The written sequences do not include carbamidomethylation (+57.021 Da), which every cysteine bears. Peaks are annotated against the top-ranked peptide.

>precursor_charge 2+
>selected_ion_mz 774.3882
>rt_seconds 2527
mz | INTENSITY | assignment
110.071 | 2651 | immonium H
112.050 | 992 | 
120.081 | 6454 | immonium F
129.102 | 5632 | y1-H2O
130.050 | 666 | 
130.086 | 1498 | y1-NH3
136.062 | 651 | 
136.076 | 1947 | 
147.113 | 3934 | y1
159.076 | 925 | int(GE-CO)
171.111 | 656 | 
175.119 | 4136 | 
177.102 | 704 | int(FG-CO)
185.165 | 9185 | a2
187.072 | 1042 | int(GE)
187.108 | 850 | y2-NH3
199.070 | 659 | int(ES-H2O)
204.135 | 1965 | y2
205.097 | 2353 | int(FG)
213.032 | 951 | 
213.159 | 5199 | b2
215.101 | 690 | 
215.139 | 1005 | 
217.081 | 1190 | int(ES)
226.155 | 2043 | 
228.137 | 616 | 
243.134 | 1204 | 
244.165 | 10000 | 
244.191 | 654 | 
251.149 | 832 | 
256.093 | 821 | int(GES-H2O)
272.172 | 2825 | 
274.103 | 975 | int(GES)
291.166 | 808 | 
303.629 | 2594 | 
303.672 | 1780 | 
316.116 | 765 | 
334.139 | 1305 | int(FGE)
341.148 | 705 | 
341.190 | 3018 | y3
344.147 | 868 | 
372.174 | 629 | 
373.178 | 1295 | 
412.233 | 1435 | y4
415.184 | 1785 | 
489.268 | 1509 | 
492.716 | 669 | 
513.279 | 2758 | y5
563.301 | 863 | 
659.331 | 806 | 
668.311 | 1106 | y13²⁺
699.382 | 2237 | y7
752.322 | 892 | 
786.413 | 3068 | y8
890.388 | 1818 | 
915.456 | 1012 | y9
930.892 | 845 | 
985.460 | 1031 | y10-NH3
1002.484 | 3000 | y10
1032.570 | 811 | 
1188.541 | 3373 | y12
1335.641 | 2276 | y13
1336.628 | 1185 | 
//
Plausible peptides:
1) LVFGESESSVTAHGK (near certain)
Modifications: none | Elemental formula: C67H106N18O24 | Calculated monoisotopic mass: 1546.7627 Da | Explained intensity: 59% | Cleavages seen: 11 of 14 | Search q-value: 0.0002 | Observed mass: 1546.762 Da | Residues whose order the peaks leave open: L1-V2, G4-E5, S9-V10

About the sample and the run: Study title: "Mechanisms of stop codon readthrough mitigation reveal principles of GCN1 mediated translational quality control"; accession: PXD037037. The study covers Caenorhabditis elegans and Homo sapiens. Proteolysis: trypsin. The spectra come from Q Exactive HF, and fragmentation was by HCD.